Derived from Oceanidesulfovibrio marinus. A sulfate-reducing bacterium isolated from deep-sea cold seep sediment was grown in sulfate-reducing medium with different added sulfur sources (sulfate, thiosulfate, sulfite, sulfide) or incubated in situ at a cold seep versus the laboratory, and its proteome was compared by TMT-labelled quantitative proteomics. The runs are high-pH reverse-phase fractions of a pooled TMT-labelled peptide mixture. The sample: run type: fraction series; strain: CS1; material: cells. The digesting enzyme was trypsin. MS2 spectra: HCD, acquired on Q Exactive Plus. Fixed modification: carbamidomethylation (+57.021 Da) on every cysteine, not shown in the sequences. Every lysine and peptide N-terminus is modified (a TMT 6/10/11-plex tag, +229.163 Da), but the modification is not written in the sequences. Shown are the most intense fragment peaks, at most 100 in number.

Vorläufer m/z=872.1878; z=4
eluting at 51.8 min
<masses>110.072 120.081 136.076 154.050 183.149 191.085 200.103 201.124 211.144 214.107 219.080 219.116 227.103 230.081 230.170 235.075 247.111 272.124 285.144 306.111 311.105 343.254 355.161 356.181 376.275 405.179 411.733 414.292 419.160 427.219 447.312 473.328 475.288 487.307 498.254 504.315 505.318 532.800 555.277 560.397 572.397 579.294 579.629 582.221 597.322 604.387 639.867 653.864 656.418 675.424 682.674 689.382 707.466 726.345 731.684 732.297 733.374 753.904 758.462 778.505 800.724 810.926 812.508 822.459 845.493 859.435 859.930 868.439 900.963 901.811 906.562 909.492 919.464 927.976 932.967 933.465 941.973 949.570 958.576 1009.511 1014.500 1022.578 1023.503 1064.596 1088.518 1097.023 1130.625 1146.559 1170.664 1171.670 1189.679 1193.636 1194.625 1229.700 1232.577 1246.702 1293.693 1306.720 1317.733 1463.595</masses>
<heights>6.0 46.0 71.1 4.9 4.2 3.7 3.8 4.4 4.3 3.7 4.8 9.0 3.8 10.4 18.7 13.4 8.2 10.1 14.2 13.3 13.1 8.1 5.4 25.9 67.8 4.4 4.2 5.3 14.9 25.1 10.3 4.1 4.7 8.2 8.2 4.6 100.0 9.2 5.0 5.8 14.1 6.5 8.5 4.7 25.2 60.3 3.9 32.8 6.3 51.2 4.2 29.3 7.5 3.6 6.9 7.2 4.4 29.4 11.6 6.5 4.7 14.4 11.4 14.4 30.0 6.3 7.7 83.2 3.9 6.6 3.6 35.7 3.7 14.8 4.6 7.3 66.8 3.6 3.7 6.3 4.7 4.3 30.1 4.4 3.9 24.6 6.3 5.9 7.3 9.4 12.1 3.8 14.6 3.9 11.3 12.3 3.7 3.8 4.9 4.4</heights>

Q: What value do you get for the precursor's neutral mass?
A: Take the m/z, subtract 1.00728, multiply what remains by 4, and you get 3484.722 Da.

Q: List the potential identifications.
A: AILEGVHDELAENDFYM[Oxidation]VGDISM[Oxidation]AVEK (almost certain, 99%)

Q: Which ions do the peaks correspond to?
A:
m/z 110.072: H immonium
m/z 120.081: F immonium
m/z 136.076: Y immonium
m/z 191.085: int M[Oxidation]A-CO
m/z 201.124: int IS
m/z 219.080: int M[Oxidation]A
m/z 219.116: int M[Oxidation]V-CO
m/z 230.170: whole tag
m/z 235.075: int SM[Oxidation]
m/z 247.111: int M[Oxidation]V
m/z 272.124: int VGD
m/z 306.111: int SM[Oxidation]A
m/z 311.105: int YM[Oxidation]
m/z 376.275: y1+
m/z 405.179: int SM[Oxidation]AV
m/z 411.733: y5++
m/z 414.292: b2+
m/z 419.160: int M[Oxidation]VGD
m/z 475.288: b7++
m/z 487.307: y2-H2O+
m/z 505.318: y2+
m/z 532.800: b8++
m/z 597.322: b9++
m/z 604.387: y3+
m/z 653.864: b10++
m/z 656.418: b4+
m/z 675.424: y4+
m/z 689.382: b11++
m/z 753.904: b12++
m/z 758.462: y5-CH4SO+
m/z 810.926: b13++
m/z 812.508: b6+
m/z 822.459: y5+
m/z 845.493: y6-CH4SO+
m/z 859.435: b14-H2O++
m/z 859.930: b14-NH3++
m/z 868.439: b14++
m/z 909.492: y6+
m/z 932.967: b15-H2O++
m/z 933.465: b15-H2O++ 13C
m/z 941.973: b15++
m/z 949.570: b7+
m/z 958.576: y7-CH4SO+
m/z 1014.500: b16-H2O++
m/z 1022.578: y7+
m/z 1023.503: b16++
m/z 1064.596: b8+
m/z 1088.518: b17-NH3++
m/z 1097.023: b17++
m/z 1130.625: y9-CH4SO+
m/z 1146.559: b18++
m/z 1193.636: b9+
m/z 1194.625: y9+
m/z 1229.700: y10-CH4SO+
m/z 1232.577: b20++
m/z 1293.693: y10+
m/z 1306.720: b10+